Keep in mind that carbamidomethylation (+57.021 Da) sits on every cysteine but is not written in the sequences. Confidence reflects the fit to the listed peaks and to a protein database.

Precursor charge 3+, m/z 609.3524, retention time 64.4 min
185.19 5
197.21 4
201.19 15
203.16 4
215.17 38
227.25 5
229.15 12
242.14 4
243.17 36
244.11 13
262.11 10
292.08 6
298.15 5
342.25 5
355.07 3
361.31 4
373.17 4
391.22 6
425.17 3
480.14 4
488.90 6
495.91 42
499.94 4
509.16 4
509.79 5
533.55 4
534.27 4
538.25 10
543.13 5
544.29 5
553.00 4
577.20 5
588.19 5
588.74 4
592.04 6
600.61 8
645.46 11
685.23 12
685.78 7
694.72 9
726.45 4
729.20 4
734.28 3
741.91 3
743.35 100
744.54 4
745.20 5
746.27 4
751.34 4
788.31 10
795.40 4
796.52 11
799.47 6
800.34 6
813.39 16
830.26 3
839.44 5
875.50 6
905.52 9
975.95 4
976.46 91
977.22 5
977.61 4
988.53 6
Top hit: N[Deamidated]LLPVLAQHVAGPSRPR
ID confidence: 90%
PTMs: deamidation on N1
Molecular formula: C81H136N26O22
Monoisotopic mass: 1825.0323 Da
Error: +1.7 ppm
Intensity explained: 46%
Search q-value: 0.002
Protein's organism: Mus musculus
Precursor neutral mass: 1825.035 Da
Order not shown by the fragments: N1-L2, L6-A7, V10-R17
Ions assigned:
185.19 5 unassigned
197.21 4 unassigned
201.19 15 a2
203.16 4 unassigned
215.17 38 unassigned
227.25 5 unassigned
229.15 12 b2
242.14 4 unassigned
243.17 36 unassigned
244.11 13 unassigned
262.11 10 unassigned
292.08 6 unassigned
298.15 5 unassigned
342.25 5 b3
355.07 3 unassigned
361.31 4 unassigned
373.17 4 unassigned
391.22 6 unassigned
425.17 3 unassigned
480.14 4 unassigned
488.90 6 y9++
495.91 42 y14+++
499.94 4 unassigned
509.16 4 unassigned
509.79 5 unassigned
533.55 4 unassigned
534.27 4 unassigned
538.25 10 b5
543.13 5 unassigned
544.29 5 unassigned
553.00 4 y10++
577.20 5 unassigned
588.19 5 unassigned
588.74 4 unassigned
592.04 6 unassigned
600.61 8 unassigned
645.46 11 unassigned
685.23 12 unassigned
685.78 7 unassigned
694.72 9 y13++
726.45 4 unassigned
729.20 4 unassigned
734.28 3 unassigned
741.91 3 unassigned
743.35 100 y14++
744.54 4 unassigned
745.20 5 unassigned
746.27 4 unassigned
751.34 4 unassigned
788.31 10 unassigned
795.40 4 unassigned
796.52 11 unassigned
799.47 6 y15++
800.34 6 unassigned
813.39 16 unassigned
830.26 3 unassigned
839.44 5 y8
875.50 6 unassigned
905.52 9 unassigned
975.95 4 unassigned
976.46 91 y9
977.22 5 unassigned
977.61 4 unassigned
988.53 6 unassigned

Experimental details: The sample is from Mus musculus. Experimental condition: material: oncogene-expressing (E1A, HRas G12V) mouse embryonic fibroblasts; genotype: control shRNA (Renilla); medium: DMEM with 10% FBS. Proteolysis: trypsin. MS2 spectra: HCD, acquired on Orbitrap Eclipse. Low-resolution MS/MS; allow 0.5 m/z on fragment masses.